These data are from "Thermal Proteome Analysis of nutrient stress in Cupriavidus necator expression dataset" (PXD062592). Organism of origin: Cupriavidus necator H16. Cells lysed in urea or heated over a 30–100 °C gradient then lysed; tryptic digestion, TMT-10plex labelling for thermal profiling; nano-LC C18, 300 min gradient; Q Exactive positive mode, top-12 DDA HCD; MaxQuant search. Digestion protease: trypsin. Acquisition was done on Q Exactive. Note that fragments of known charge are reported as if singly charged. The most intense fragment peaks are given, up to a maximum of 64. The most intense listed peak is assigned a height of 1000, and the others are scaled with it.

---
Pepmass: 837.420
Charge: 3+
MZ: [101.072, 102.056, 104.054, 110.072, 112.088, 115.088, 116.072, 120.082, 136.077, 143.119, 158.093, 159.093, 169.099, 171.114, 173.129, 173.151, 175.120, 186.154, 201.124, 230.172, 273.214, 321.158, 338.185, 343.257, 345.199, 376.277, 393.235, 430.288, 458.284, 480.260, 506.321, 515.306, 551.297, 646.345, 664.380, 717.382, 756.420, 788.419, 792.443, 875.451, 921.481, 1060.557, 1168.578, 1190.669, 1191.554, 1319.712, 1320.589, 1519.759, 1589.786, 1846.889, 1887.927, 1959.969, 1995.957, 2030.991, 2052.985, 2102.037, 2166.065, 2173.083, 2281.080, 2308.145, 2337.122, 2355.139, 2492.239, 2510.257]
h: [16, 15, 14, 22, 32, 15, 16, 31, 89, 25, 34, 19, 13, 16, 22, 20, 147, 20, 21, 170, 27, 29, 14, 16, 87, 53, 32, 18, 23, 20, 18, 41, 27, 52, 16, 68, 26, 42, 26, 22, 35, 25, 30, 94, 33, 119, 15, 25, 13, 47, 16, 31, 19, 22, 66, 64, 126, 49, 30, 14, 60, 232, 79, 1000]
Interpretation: (tmt)-DLGMAASSNDELREQLAAAYR
Match confidence: almost certain, 99%
Modified residues: a TMT 6/10/11-plex tag on the N-terminus
Molecular formula: C102[13C]4H173N30[15N]O37S
Backbone bonds with an ion: 17 of 20
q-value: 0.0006
Species: Cupriavidus necator
Precursor neutral mass: 2509.238 Da
Matched peaks: 101.072: Q immonium, 102.056: E immonium, 104.054: M immonium, 112.088: R-NH3 immonium, 136.077: Y immonium, 143.119: int LG-CO, 158.093: y1-NH3, 171.114: int LG, 175.120: y1, 230.172: cleaved tag, 321.158: y2-NH3, 338.185: y2, 345.199: b1, 430.288: a2, 458.284: b2, 480.260: y4, 515.306: b3, 551.297: y5, 646.345: b4, 664.380: y6, 717.382: b5, 788.419: b6, 792.443: y7, 875.451: b7, 921.481: y8, 1060.557: y9-NH3, 1168.578: b20²⁺, 1190.669: y10, 1191.554: b10, 1319.712: y11, 1320.589: b11, 1589.786: b13, 1846.889: b15, 1959.969: b16, 1995.957: y18, 2030.991: b17, 2052.985: y19, 2102.037: b18, 2166.065: y20, 2173.083: b19, 2510.257: parent